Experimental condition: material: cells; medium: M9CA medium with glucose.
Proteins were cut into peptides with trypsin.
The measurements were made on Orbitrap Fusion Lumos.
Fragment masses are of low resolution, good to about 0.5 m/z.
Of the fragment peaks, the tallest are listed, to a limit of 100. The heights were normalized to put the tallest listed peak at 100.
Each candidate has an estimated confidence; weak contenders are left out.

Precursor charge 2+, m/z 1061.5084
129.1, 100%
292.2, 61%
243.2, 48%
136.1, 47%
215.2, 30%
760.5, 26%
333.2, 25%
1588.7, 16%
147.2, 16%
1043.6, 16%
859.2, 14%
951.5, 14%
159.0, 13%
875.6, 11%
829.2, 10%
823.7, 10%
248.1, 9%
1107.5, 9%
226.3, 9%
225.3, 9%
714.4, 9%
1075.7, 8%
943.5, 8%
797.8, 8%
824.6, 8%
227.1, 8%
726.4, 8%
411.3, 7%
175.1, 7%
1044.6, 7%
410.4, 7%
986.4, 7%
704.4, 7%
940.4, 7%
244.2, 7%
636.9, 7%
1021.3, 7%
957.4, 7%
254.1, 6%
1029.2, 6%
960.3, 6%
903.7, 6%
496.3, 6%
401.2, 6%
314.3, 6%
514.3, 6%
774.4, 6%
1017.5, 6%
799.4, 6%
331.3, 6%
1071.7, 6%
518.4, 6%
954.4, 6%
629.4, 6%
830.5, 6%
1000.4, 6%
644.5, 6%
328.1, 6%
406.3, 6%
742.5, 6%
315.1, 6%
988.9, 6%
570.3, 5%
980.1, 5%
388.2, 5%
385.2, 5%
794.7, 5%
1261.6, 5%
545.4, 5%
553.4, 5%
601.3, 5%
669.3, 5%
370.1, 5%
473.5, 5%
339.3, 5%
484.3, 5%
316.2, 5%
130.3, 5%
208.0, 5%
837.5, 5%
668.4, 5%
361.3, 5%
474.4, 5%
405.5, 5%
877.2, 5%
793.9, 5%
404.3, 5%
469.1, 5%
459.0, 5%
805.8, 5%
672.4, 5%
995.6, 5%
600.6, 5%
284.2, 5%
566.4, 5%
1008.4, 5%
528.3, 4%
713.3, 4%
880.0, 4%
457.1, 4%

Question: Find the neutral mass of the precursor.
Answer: 2121.002 Da [(m/z − 1.00728) × 2].

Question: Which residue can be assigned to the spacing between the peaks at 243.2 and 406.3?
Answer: The spacing comes out at 163.1. That corresponds to tyrosine (Y), residue mass 163.1.

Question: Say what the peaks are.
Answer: y1-H2O = 129.1; imm. Y = 136.1; y1 = 147.2; imm. W = 159.0; a2 = 215.2; b2-H2O = 225.3; b2 = 243.2; y2 = 333.2; b3-H2O = 388.2; y3 = 404.3; b3 = 406.3; y4 = 518.4; y5-NH3 = 629.4; b6 or y6 = 760.5; y15++ = 859.2; y7 = 875.6; y9 = 1075.7; y11 = 1261.6; y14 = 1588.7

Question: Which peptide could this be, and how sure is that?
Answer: ELYKPETGESLDNQNAWK, 99%

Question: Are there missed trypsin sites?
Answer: No missed sites.

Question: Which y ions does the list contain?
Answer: y1, y2, y3, y4, y7, y9, y11, y14 and y15.

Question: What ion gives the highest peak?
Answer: That's y1-H2O at m/z 129.1, in other words the last residue (K), charge 1+ after loss of water.

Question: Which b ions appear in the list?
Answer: b2 and b3.